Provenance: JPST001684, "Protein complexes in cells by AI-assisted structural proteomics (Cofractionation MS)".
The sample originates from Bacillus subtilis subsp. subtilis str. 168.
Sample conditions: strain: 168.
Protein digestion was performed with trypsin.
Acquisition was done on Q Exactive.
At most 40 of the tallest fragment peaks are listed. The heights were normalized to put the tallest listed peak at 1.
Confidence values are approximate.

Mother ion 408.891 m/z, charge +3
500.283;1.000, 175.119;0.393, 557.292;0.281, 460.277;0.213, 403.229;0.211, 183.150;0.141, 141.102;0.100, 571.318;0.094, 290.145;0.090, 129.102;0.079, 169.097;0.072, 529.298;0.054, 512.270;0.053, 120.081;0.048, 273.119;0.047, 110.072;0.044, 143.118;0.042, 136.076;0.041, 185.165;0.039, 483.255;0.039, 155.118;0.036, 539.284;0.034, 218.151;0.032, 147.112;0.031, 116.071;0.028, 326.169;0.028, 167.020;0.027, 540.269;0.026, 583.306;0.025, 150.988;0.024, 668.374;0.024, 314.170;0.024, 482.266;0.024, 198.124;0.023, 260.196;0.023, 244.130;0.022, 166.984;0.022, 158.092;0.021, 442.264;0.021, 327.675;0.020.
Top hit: N(deam)KLEAPAPIDR (0.98)
Theoretical neutral mass: 1223.6510 Da | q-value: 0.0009 | Protein: Glutamine synthetase (glnA, P12425) | Residues: 360-370 | Measured neutral mass: 1223.651 Da | Order taken from the database: N1-K2, L3-A5
Peaks accounted for: 175.12 -> y1, 290.15 -> y2, 403.23 -> y3, 500.28 -> y4, 571.32 -> y5, 668.37 -> y6, 244.13 -> b2, 557.29 -> b5, 327.68 -> b6^2+, 158.09 -> y1-NH3, 273.12 -> y2-NH3, 482.27 -> y4-H2O, 483.26 -> y4-NH3, 539.28 -> b5-H2O, 540.27 -> b5-NH3, 529.30 -> a5, 141.10 -> AP-CO internal, 169.10 -> AP internal, 314.17 -> LEA internal, 326.17 -> PID internal, 442.26 -> KLEA internal